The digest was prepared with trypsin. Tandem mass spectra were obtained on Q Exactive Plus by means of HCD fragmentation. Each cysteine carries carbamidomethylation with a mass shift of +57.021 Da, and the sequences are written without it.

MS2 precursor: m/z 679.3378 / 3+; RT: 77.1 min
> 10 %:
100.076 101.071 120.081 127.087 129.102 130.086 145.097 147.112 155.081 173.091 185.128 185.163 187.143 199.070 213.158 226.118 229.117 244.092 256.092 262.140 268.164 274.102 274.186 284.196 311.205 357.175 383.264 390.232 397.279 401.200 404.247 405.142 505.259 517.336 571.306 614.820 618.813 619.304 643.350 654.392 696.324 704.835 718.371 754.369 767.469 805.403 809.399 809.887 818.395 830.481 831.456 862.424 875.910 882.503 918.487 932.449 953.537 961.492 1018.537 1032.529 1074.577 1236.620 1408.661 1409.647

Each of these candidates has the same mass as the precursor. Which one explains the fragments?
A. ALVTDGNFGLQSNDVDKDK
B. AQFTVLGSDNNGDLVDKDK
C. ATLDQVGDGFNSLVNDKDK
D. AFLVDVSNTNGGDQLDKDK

Answer: C (ATLDQVGDGFNSLVNDKDK).

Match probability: 99%
Marked peaks: y1 147.112, y2 262.140, y3 390.232, y4 505.259, y5 619.304, y6 718.371, y7 831.456, y8 918.487, y9 1032.529, y11 1236.620, y11++ 618.813, y13 1408.661, y13++ 704.835, y14++ 754.369, y15++ 818.395, y16++ 875.910, y17++ 932.449, b2 173.091, b4 401.200, y1-H2O 129.102, y1-NH3 130.086, y13-NH3++ 696.324, y15-H2O++ 809.399, y15-NH3++ 809.887, b2-H2O 155.081, b3-H2O 268.164, a2 145.097, int(LV-CO) 185.163, int(LV) 213.158, int(LD) 229.117, int(DQ) 244.092, int(LDQ) 357.175, imm(Q) 101.071, imm(F) 120.081
Probably co-isolated: IAVIVGTVTDDVR, 2+, precursor 679.39. Ions: b2 185.128, y2 274.186, b3 284.196, b4 397.279, y7 805.403, y8 862.424, y9 961.492, y10 1074.577